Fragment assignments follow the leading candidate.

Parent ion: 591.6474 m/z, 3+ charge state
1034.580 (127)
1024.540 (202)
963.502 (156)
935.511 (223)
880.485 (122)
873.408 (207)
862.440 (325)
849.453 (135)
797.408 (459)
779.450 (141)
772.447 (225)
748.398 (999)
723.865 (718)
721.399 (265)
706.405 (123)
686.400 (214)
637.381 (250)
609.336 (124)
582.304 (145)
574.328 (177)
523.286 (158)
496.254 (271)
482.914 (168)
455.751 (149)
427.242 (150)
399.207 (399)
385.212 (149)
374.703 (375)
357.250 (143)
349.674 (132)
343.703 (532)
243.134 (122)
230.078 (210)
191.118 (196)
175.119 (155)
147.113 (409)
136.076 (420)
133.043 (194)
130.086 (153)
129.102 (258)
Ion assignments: y1-H2O = 129.102, y1-NH3 = 130.086, Imm-C(cam) = 133.043, y1 = 147.113, y7++ = 374.703, b7++ = 399.207, b4 = 427.242, b8++ = 455.751, y5 = 523.286, b6 = 637.381, y7 = 748.398, b7 = 797.408, y15-NH3++ = 849.453, y8 = 862.440, b9 = 1024.540
Best hit: GNRVPLC(cam)INPQSAAFK with an M+1 precursor
Match confidence: 0.90
Modified residues: carbamidomethylation on C7
Molecular formula: C77H126N24O22S
Calculated monoisotopic mass: 1770.9199 Da
Protein's organism: Homo sapiens
Precursor neutral mass: 1771.920 Da (M+1 peak)
Stretches of unproven order: G1-V4, P5-L6, P10-Q11, S12-F15

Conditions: In terms of species, the sample is from Homo sapiens. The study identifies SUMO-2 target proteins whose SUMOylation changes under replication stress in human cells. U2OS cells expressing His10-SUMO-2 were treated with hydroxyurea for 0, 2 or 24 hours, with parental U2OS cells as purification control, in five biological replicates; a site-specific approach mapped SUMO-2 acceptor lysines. Sample conditions: strain: U2OS; treatment: hydroxyurea; time: 2 h; extract: His10-SUMO-2 conjugate purification (denaturing). The proteins had been digested by trypsin. Fragmentation = HCD.